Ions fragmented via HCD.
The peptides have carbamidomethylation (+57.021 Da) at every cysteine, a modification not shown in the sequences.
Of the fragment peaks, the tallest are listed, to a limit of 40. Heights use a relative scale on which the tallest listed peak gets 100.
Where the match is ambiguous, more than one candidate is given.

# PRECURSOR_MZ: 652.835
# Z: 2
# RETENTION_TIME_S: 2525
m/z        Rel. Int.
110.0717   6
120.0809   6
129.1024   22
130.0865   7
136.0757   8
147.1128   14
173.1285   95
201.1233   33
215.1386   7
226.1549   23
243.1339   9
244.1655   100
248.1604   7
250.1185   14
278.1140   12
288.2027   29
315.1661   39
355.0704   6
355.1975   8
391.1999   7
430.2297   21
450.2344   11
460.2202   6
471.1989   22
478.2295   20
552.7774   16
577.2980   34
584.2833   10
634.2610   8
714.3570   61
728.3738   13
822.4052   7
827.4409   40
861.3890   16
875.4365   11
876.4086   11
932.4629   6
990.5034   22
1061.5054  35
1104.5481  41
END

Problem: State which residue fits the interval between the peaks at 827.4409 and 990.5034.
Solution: Taking the difference yields 163.0625, in agreement with tyrosine (Y), residue mass 163.0633.

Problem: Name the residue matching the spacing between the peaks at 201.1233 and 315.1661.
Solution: The separation is 114.0428, consistent with asparagine (N) at residue mass 114.0429.

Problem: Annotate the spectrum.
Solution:
imm. H: 110.0717
imm. F: 120.0809
y1-H2O: 129.1024
y1-NH3: 130.0865
imm. Y: 136.0757
y1: 147.1128
a2: 173.1285
b2: 201.1233
y2-H2O: 226.1549
y2: 244.1655
internal-NY-CO: 250.1185
internal-NY: 278.1140
b3: 315.1661
y3-H2O: 355.1975
internal-INY: 391.1999
y4: 430.2297
a4: 450.2344
b4-H2O: 460.2202
internal-HFGE: 471.1989
b4: 478.2295
y9++: 552.7774
y5: 577.2980
y6: 714.3570
b6: 728.3738
y7: 827.4409
b7: 875.4365
b8: 932.4629
y8: 990.5034
b9: 1061.5054
y9: 1104.5481

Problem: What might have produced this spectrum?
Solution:
* SINYLHFGEPK: secure

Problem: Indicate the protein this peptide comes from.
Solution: Lysine-specific demethylase 4E (KDM4E, B2RXH2), residues 197 to 207 (other genes whose proteins hold it: 4).